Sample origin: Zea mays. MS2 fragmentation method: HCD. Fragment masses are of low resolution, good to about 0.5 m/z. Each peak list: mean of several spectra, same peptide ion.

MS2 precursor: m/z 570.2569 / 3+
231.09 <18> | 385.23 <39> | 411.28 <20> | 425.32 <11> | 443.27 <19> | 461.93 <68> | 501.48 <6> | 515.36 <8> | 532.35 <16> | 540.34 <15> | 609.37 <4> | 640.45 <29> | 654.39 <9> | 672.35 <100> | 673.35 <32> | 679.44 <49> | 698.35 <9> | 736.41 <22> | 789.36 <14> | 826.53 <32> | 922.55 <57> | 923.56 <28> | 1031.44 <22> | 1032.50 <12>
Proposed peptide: RGGGGGDDDPFFESAPK
Est. probability: 0.90
Modifications: none
Chemical formula: C73H105N21O27
Calculated mass: 1707.7489 Da
Matched intensity: 60%
Backbone bonds with an ion: 4 of 16
Residues whose order the peaks leave open: R1-G5, G6-D8, P10-F11, F12-K17
Peaks accounted for: 385.23: b5; 425.32: b6-NH3; 461.93: y8(2+); 540.34: b7-NH3; 672.35: b8; 673.35: b8 13C; 922.55: y8; 923.56: y8 13C; 1031.44: b11; 1032.50: b11 13C